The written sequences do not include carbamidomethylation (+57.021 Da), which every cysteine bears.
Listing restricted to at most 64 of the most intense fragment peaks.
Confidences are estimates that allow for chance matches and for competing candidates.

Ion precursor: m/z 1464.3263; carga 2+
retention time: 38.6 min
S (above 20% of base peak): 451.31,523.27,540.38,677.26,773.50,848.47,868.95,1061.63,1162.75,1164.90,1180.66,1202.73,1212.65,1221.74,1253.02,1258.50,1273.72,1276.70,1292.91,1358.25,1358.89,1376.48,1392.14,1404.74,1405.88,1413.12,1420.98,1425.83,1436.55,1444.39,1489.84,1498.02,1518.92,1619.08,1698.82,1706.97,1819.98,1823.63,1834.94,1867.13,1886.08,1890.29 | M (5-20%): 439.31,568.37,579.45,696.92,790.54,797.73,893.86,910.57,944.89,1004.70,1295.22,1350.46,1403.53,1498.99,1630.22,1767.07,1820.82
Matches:
1. VILLEKPDSILSTLGGQ[Deamidated]TGLTLSMQLAK [0.85]
Formula: C130H227N31O42S; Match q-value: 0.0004; Protein: Carbamoyl phosphate synthase large chain (carB, A0ABT5UR16); Position in protein: 77-104; Organism: Eubacterium limosum; Precursor neutral mass: 2926.638 Da; Order taken from the database: V1-I2, K6-I10, S12-T13, G15-Q17, L20-T21, S23-K28
Fragment annotation:
mz,ion
439.31,b(4)
540.38,a(5)
568.37,b(5)
677.26,y(6)
773.50,y(7)-17
790.54,y(7)
910.57,y(18)^2
1004.70,y(9)
1061.63,y(10)
1162.75,y(11)
1180.66,y(23)^2
1221.74,b(11)
1273.72,y(12)-18
1292.91,y(25)-18^2
1358.25,y(26)^2
1405.88,y(14)
1518.92,y(15)
1706.97,y(17)
1819.98,y(18)
1820.82,y(18) iso1
1867.13,b(18)

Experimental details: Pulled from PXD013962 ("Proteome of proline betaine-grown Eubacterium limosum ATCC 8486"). In terms of species, the sample is from Eubacterium limosum. Anaerobic cultures harvested at OD600 0.45; cryogrinding, RIPA and urea/thiourea lysis, TCA precipitation, trypsin digestion; 2D LC (high-pH C18, 8 fractions, then low-pH C18) on Orbitrap Fusion with CID/ETD ion-trap MS2. Sample details: strain: ATCC 8486; material: cells; medium: defined medium with 50 mM proline betaine; treatment: growth substrate proline betaine. Enzymatic digestion was performed using trypsin. Spectra were acquired on Orbitrap Fusion. Fragment m/z values are accurate only to about 0.5.